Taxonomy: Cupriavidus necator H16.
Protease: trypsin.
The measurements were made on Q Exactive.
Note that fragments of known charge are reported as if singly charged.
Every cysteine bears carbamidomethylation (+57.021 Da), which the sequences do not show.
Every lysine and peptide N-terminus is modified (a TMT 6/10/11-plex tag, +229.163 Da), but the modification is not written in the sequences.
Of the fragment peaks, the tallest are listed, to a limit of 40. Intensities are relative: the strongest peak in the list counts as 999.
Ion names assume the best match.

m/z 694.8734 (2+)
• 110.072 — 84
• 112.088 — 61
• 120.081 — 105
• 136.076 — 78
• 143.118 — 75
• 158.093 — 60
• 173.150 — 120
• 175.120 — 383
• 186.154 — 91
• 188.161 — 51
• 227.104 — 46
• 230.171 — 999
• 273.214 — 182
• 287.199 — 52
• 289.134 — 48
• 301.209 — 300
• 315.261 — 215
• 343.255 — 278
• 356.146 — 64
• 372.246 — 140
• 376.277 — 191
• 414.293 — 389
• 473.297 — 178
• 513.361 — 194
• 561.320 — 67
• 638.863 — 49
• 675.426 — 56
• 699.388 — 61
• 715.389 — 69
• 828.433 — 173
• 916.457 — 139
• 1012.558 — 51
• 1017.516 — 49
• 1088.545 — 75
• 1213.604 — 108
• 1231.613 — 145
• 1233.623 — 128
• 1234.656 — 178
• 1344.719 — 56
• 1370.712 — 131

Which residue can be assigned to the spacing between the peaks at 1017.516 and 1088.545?
A residue mass of 71.037, that of alanine (A), matches the observed gap of 71.029.

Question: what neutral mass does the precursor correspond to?
1387.732 Da, where the mass equals 2 times (m/z − 1.00728).

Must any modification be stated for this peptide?
None to report.

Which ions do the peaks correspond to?
y1 +R 175.120, y5 561.320, y8 +PEE 916.457, y9 +T 1017.516, y10 +A 1088.545, b1 +A 301.209, b2 +A 372.246, b3 +T 473.297, b5 +PE 699.388, b6 +E 828.433, b8 +IA 1012.558, y1-NH3 158.093, y2-NH3 289.134, a1 273.214, int PEE 356.146, immonium R-NH3 112.088, cleaved tag 230.171

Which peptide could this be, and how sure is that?
AATPEEIAAMR
Est. probability: 0.99

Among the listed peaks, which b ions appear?
b1, b2, b3, b5, b6 and b8.

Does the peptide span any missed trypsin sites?
No missed cleavages.

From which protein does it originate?
D-aminoacylase (H16_B1209, Q0K1X5), residues 163 to 173.